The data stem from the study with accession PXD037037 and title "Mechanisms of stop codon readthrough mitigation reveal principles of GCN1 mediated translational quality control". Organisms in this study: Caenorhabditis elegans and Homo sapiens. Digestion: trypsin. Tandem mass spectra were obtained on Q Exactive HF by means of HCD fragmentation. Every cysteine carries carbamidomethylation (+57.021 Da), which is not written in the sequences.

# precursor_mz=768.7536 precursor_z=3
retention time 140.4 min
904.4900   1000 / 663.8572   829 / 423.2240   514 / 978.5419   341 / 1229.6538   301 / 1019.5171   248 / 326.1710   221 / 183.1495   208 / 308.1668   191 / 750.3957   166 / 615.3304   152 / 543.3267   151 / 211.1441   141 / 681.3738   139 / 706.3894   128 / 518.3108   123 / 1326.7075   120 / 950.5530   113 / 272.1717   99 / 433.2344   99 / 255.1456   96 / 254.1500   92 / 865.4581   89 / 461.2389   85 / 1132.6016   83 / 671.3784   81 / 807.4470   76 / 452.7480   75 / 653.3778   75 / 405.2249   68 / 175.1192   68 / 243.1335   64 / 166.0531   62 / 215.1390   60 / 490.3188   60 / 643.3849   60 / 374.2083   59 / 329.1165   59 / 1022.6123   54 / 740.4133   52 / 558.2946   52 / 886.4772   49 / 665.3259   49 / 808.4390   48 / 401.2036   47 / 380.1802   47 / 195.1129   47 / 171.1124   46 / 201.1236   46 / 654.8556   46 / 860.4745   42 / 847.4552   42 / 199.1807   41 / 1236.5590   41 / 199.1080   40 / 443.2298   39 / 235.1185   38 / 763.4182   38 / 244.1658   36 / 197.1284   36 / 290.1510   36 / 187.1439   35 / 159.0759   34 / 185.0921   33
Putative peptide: IGHPLYSPLPPIDPTYGTIPR
Estimated confidence: almost certain
Other possibilities: none in contention
PTMs: none
Bond coverage: 14 of 20
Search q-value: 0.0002
Precursor neutral mass: 2303.239 Da
Order taken from the database: I1-G2, H3-P4, S7-P8, P14-T15, G17-I19
Interpreted peaks: {"y1 +R": 175.1192, "y2 +P": 272.1717, "y5 +GTI": 543.3267, "y6 +Y": 706.3894, "y8 +PT": 904.4900, "y8++": 452.7480, "y9 +D": 1019.5171, "y10 +I": 1132.6016, "y11 +P": 1229.6538, "y11++": 615.3304, "y12 +P": 1326.7075, "y12++": 663.8572, "b2 +IG": 171.1124, "b4 +HP": 405.2249, "b5 +L": 518.3108, "b6 +Y": 681.3738, "b8 +SP": 865.4581, "b8++": 433.2344, "b9 +L": 978.5419, "y2-NH3": 255.1456, "y8-H2O": 886.4772, "y10-NH3++": 558.2946, "y12-H2O++": 654.8556, "b7-H2O": 750.3957, "b8-H2O": 847.4552, "a6": 653.3778, "a9": 950.5530, "GT internal": 159.0759, "PL-CO internal": 183.1495, "SP internal": 185.0921, "TI-CO internal": 187.1439, "PP internal": 195.1129, "TI-H2O internal": 197.1284, "PT internal": 199.1080, "PL internal": 211.1441, "TI internal": 215.1390, "HP internal": 235.1185, "PID internal": 326.1710, "PLY internal": 374.2083, "PPID internal": 423.2240, "PLYS internal": 461.2389, "PLYSPL internal": 671.3784}